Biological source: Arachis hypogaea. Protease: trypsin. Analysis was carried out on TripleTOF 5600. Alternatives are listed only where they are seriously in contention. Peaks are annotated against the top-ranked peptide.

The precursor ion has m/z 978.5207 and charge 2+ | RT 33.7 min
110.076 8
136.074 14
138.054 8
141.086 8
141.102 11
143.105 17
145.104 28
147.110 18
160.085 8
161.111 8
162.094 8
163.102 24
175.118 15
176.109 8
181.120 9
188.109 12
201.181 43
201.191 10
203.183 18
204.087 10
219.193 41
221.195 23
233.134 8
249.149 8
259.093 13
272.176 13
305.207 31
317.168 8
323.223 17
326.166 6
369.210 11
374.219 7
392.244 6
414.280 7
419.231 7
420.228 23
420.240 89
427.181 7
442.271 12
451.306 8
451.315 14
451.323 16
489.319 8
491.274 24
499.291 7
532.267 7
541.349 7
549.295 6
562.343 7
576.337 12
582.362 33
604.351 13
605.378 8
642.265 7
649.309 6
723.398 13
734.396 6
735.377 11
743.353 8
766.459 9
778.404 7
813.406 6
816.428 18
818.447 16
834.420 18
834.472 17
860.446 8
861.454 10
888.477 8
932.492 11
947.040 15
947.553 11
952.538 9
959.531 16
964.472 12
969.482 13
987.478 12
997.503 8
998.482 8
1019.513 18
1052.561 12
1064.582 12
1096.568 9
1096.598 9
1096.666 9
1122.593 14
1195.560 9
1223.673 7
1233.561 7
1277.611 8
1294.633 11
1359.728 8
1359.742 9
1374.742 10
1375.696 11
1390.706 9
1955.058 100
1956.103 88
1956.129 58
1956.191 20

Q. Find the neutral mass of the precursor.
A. 1955.027 Da [(m/z − 1.00728) × 2].

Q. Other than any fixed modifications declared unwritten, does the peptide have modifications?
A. Yes, an iTRAQ 8-plex tag on the N-terminus, deamidation on N1, deamidation on N9 and an iTRAQ 8-plex tag on K11.

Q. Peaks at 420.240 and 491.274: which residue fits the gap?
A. gap=71.034; residue=alanine (A); residue mass=71.037

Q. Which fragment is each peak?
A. 451.315 (y1 +K(itraq8)); 582.362 (y2 +M); 860.446 (y4 +YN(deam)); 959.531 (y5 +V); 1122.593 (y6 +Y); 420.240 (b1 +(itraq8)-N(deam)); 491.274 (b2 +A); 604.351 (b3 +L); 997.503 (b6 +ETY); 1096.598 (b7 +V); 816.428 (b5-H2O); 392.244 (a1); 136.074 (immonium Y)

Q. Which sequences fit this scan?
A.
#1 (itraq8)-N(deam)ALETYVYN(deam)MK(itraq8) - 0.99

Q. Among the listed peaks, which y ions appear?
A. y1, y2, y4, y5 and y6.